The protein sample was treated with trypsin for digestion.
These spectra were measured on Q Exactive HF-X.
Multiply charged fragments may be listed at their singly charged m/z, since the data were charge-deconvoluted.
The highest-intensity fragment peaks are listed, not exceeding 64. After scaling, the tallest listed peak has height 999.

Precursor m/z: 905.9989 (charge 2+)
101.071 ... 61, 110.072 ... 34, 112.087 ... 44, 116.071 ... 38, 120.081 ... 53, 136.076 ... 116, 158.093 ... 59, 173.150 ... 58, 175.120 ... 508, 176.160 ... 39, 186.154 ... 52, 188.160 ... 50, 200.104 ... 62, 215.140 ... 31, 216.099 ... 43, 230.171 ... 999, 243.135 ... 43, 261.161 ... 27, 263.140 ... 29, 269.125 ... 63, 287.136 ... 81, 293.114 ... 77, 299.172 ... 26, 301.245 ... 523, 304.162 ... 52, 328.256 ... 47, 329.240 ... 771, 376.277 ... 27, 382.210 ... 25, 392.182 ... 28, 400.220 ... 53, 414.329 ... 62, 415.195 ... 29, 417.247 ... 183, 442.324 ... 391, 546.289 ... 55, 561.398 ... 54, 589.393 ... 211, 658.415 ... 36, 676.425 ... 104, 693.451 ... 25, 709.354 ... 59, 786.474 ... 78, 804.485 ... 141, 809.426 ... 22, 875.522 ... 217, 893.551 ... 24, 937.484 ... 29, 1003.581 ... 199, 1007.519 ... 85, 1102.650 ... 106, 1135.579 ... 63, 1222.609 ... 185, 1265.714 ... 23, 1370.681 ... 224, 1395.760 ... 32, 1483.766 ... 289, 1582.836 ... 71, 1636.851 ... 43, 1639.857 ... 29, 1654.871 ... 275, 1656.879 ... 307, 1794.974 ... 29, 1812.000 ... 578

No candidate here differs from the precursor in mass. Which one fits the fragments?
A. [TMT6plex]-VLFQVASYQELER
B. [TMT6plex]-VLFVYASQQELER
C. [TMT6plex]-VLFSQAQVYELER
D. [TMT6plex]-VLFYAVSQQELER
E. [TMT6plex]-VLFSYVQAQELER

C, peptide [TMT6plex]-VLFSQAQVYELER.

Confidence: 99%
Fragment matches: {"immonium Q": 101.071, "immonium R-NH3": 112.087, "immonium F": 120.081, "immonium Y": 136.076, "y1-NH3": 158.093, "y1": 175.120, "internal-QA": 200.104, "internal-EL-CO": 215.140, "internal-SQ": 216.099, "intact tag": 230.171, "internal-EL": 243.135, "internal-LF": 261.161, "internal-VY": 263.140, "y2-NH3": 287.136, "internal-YE": 293.114, "internal-AQV": 299.172, "a1": 301.245, "y2": 304.162, "b1": 329.240, "internal-VYE": 392.182, "y3-NH3": 400.220, "a2": 414.329, "internal-SQAQ": 415.195, "y3": 417.247, "b2": 442.324, "y4": 546.289, "a3": 561.398, "b3": 589.393, "b4-H2O": 658.415, "b4": 676.425, "y5": 709.354, "b5-H2O": 786.474, "b5": 804.485, "b6": 875.522, "b7": 1003.581, "y8": 1007.519, "b8": 1102.650, "y9": 1135.579, "y10": 1222.609, "b9": 1265.714}